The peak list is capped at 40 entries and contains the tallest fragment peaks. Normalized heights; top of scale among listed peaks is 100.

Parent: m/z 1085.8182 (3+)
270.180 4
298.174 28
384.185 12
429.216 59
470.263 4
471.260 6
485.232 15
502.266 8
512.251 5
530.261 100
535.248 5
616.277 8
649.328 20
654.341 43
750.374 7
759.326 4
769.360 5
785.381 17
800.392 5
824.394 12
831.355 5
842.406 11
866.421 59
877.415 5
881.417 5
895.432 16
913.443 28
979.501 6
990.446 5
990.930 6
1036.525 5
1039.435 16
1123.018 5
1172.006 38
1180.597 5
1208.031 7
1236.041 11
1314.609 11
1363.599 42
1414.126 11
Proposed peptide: [+42.0106]-AALMTPGTGAPPAPGDFSGEGS[+79.9663]QGLPDPSPEPK
Conf.: medium
Could also be: [+42.0106]-AALMTPGTGAPPAPGDFS[+79.9663]GEGSQGLPDPSPEPK (very low)
The peaks do not settle the modification site.
Organism: Homo sapiens | Measured neutral mass: 3254.433 Da
Ion assignments, assuming the first:
470.263	y4
654.341	y6
769.360	y7
866.421	y8
979.501	y9
1036.525	y10
759.326	y14²⁺
831.355	y16²⁺
1039.435	y20²⁺
1172.006	y23²⁺
1236.041	y25²⁺
1363.599	y28²⁺
1414.126	y29²⁺
298.174	b3
429.216	b4
530.261	b5
785.381	b8
842.406	b9
913.443	b10
990.446	y20-H3PO4²⁺
1123.018	y23-H3PO4²⁺
1314.609	y28-H3PO4²⁺
512.251	b5-H2O
824.394	b9-H2O
895.432	b10-H2O
270.180	a3
502.266	a5
384.185	internal PGTGA
535.248	internal PPAPGD

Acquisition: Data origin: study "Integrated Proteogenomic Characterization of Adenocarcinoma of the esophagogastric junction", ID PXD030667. The sample was prepared from Homo sapiens. The proteins underwent trypsin digestion. Data acquired on autoflex.